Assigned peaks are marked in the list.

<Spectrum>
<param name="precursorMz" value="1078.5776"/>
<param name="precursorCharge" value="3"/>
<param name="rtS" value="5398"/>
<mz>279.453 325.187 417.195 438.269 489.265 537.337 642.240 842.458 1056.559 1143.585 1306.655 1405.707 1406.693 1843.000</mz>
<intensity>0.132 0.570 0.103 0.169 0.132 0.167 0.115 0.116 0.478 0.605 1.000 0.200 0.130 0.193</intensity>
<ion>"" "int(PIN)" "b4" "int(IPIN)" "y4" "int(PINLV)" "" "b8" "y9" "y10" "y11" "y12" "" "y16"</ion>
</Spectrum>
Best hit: VTESIVNVSTTFIPINLVYSPEELVNVEK [90%]
Formula: C147H237N33O48; Calculated monoisotopic mass: 3232.7119 Da; Error: -0.3 ppm; Share of listed intensity explained: 91%; Bonds covered: 8 of 28; Protein match: Tricalbin-3 (TCB3, Q03640); Taxon: Saccharomyces cerevisiae; Neutral mass: 3232.711 Da; Order taken from the database: V1-S4, I5-V8, S9-I13, P14-L17, P21-V25, N26-K29

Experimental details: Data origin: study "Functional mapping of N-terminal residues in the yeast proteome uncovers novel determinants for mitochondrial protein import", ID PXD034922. The material is from Saccharomyces cerevisiae. The sample: strain: BY4741; material: cells; genotype: NAT3-protein A tagged; treatment: bait Nat3p (NatB); extract: IgG affinity purification of translating ribosomes (sel-TRAP). Digestion of the proteins employed trypsin. Spectra from Q Exactive, fragmentation method HCD.